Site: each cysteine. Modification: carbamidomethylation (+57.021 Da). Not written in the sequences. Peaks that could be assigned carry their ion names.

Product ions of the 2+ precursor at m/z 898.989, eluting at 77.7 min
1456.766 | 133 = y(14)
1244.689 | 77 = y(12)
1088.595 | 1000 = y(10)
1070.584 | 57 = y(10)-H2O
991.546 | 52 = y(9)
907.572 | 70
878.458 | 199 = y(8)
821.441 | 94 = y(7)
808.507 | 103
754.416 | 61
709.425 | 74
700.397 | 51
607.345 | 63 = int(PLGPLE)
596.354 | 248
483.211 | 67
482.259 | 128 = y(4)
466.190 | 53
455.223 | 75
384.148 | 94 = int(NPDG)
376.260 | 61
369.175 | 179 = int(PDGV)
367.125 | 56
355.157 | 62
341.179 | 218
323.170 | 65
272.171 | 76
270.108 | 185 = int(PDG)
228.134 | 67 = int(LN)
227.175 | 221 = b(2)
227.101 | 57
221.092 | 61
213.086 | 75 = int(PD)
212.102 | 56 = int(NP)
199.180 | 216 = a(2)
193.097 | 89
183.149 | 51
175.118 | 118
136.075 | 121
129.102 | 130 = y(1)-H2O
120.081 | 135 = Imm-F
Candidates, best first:
1. ILNPDGVPLGPLEFSTK (prob. 99%)
Mods: none
Calculated monoisotopic mass: 1795.9720 Da
Cleavages seen: 8 of 16
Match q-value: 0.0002
Neutral mass: 1795.963 Da

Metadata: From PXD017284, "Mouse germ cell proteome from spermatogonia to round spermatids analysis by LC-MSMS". Sample origin: Mus musculus. Experimental condition: material: male germ cells; fraction: fraction 4. Proteins were proteolysed with trypsin. The spectra come from Q Exactive HF, and fragmentation was by HCD.